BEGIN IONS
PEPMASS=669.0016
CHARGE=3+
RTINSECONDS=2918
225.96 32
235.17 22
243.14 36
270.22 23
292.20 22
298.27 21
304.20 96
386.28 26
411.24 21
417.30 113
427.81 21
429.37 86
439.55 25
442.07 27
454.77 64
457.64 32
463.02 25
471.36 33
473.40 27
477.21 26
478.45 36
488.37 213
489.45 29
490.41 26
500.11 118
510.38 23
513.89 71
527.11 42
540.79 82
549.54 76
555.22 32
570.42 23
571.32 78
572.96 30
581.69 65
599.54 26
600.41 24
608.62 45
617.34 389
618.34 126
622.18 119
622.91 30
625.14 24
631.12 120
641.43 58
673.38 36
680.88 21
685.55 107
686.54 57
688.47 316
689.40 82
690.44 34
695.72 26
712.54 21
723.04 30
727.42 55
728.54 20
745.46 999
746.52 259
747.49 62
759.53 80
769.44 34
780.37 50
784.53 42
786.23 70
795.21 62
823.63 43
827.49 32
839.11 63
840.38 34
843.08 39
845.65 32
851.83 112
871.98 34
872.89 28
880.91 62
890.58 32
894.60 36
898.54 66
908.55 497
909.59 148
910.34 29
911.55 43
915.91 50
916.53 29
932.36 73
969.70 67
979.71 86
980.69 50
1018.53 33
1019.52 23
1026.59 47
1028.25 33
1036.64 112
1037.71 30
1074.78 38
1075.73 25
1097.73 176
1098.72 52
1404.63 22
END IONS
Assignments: {"y2+ +ER": 304.20, "y3+ +L": 417.30, "y4+ +A": 488.37, "y5+ +E": 617.34, "y6+ +A": 688.47, "y7+ +G": 745.46, "y8+ +Y": 908.55, "y9+ +A": 979.71, "y10+ +G": 1036.64, "y17++": 839.11, "b4+": 386.28, "b5+ +K(+57.02)": 571.32, "b8+ +VGG": 784.53, "b9+ +N": 898.54, "b10+ +A": 969.70, "b11+ +G": 1026.59, "b11++": 513.89, "b12+ +A": 1097.73, "b16++": 759.53, "b18++ +AL": 851.83, "y4-NH3+": 471.36, "b13++ or y13-H2O++": 631.12, "y4+ isotope": 489.45, "y5+ isotope": 618.34, "y6+ isotope": 689.40, "y7+ isotope": 746.52, "y8+ isotope": 909.59, "y9+ isotope": 980.69, "y10+ isotope": 1037.71, "b12+ isotope": 1098.72}
Peptide: AAWGK(+57.02)VGGNAGAYGAEALER, 65% or (+57.02)-AAWGKVGGNAGAYGAEALER, 10%
Observed mass: 2003.983 Da

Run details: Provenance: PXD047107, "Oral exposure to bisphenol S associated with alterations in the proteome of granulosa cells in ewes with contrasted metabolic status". The sample was prepared from Ovis aries. Recorded for this sample: strain: Ile-de-France; material: granulosa cells from preovulatory follicles; fraction: gel band 4. Enzyme used for proteolysis: trypsin. Mass spectrometer: LTQ Orbitrap Velos. Expect fragment mass errors of up to 0.5 m/z.